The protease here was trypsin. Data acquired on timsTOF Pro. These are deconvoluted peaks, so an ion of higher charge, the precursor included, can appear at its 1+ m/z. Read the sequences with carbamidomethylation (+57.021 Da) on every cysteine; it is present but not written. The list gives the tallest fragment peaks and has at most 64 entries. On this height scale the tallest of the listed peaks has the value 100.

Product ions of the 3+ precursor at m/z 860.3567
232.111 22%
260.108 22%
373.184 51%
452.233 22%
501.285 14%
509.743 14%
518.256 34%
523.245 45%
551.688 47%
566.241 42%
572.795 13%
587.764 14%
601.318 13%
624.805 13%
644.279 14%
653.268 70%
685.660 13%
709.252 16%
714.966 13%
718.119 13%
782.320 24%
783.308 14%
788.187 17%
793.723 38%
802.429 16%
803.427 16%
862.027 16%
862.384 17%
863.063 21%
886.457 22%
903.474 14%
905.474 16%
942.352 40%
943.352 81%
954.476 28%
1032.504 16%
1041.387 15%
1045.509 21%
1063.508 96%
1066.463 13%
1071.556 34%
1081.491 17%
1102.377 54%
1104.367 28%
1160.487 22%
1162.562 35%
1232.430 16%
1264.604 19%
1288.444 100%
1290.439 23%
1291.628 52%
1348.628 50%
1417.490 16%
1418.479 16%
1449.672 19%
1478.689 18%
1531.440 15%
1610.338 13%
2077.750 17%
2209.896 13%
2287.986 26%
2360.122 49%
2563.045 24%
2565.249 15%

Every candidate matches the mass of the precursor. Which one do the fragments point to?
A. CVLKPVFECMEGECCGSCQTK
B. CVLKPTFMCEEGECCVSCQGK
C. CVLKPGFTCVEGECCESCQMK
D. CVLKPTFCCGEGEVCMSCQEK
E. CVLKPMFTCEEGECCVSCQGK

Answer: C (CVLKPGFTCVEGECCESCQMK).

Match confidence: confident
Peak labels: 232.111 a2, 260.108 b2, 373.184 b3, 452.233 b8++, 501.285 b4, 523.245 b9-H2O++, 551.688 y8++, 566.241 y4, 572.795 b10-H2O++, 653.268 y5, 709.252 y11++, 782.320 y6, 802.429 b7, 803.427 b7 isotope, 886.457 b8-NH3, 903.474 b8, 942.352 y7, 1045.509 b9-H2O, 1063.508 b9, 1102.377 y8, 1160.487 y19++, 1162.562 b10, 1288.444 y10, 1291.628 b11, 1348.628 b12, 1417.490 y11